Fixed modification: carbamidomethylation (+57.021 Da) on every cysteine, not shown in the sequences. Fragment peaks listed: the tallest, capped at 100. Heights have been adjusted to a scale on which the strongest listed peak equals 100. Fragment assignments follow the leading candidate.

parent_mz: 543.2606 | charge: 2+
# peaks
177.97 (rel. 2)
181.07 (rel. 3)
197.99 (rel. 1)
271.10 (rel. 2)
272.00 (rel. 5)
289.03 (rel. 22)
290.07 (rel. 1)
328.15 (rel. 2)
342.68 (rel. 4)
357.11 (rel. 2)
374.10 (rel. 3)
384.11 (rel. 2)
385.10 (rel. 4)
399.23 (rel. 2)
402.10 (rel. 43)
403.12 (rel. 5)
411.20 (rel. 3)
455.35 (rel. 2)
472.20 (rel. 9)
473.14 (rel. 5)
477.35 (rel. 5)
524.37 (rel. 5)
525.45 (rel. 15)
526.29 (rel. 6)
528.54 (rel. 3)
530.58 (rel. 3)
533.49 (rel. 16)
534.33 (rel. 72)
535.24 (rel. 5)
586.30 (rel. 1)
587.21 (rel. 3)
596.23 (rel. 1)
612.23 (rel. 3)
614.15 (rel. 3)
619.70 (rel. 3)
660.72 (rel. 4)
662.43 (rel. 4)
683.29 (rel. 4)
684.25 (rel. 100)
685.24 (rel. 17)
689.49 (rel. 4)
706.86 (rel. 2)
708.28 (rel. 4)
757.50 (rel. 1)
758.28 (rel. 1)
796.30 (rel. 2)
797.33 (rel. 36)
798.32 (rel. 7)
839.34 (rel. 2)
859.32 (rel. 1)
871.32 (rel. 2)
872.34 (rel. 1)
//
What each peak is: 181.07 is y1; 271.10 is b2-H2O; 272.00 is b2-NH3; 289.03 is b2; 328.15 is y2; 342.68 is y6^2; 374.10 is a3; 384.11 is b3-H2O; 385.10 is b3-NH3; 399.23 is y7^2; 402.10 is b3; 403.12 is b3 isotope; 472.20 is y4; 534.33 is prec-H2O^2; 587.21 is y5; 596.23 is b5-H2O; 614.15 is b5; 684.25 is y6; 685.24 is y6 isotope; 758.28 is b7; 797.33 is y7; 798.32 is y7 isotope
Hits:
1) CQLPDGSFR(+6.02) (confidence 99%)
Elemental formula: C39[13C]6H70N14O15S | Monoisotopic mass: 1084.5067 Da | Error: -0.1 ppm | Share of listed intensity explained: 75% | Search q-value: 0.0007 | From protein: U5 small nuclear ribonucleoprotein 200 kDa helicase (SNRNP200, O75643) | Position in protein: 428-436

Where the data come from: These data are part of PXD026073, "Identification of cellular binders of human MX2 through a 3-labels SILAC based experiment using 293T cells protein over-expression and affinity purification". The sample was taken from Homo sapiens. Sample details: strain: 293T; material: cell lysate; extract: streptavidin affinity purification. Cleavage enzyme: trypsin. MS instrument: LTQ Orbitrap Velos. MS2 resolution: low (0.5 m/z tolerance).